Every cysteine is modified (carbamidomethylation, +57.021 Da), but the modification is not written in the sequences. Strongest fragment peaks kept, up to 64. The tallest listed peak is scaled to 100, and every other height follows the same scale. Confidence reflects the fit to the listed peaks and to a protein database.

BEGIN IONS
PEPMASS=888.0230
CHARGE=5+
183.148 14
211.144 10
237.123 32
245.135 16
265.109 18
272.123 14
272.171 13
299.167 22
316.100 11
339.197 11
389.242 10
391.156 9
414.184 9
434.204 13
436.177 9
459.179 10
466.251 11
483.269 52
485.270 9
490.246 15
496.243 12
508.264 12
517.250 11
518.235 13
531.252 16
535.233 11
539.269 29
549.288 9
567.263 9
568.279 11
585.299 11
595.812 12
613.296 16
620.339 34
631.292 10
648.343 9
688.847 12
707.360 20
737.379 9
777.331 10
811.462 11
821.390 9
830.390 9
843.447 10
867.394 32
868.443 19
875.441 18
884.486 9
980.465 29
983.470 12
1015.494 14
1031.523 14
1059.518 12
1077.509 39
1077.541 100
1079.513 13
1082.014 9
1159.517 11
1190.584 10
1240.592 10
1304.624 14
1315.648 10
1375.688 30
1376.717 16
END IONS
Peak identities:
ion	m/z
LP internal	211.144
a2	237.123
MI internal	245.135
DGV internal	272.123
y2	272.171
y7(2+)	434.204
b4	436.177
y4	483.269
b5-18	517.250
y9(2+)	539.269
y10(2+)	595.812
y5	620.339
b6	648.343
y6	707.360
b8-17	843.447
y7	867.394
y8	980.465
b10-17	1015.494
y9-18	1059.518
y9	1077.541
b19(2+)	1082.014
b21-17(2+)	1190.584
y12	1375.688
Peptide candidates: {"TYGNVLVLDGVIQCTERDEFSYQEMIANLPLCSHPNPR": "90%"}
Modified residues: only the fixed ones; Elemental formula: C192H299N53O62S3; Precursor error: -5.6 ppm; Intensity explained: 50%; Bond coverage: 12 of 37; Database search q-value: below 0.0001; Source protein: Spermidine synthase (SRM, P19623); Protein positions: 58-95; Taxon: Homo sapiens; Stretches of unproven order: T1-N4, V5-L6, V7-E19, F20-I26, A27-N28, P35-N36, P37-R38

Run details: Derived from Homo sapiens. Sample details: material: induced pluripotent stem cells; strain: 32R1-P32. Cleaved with trypsin. Spectrometer: TripleTOF 5600.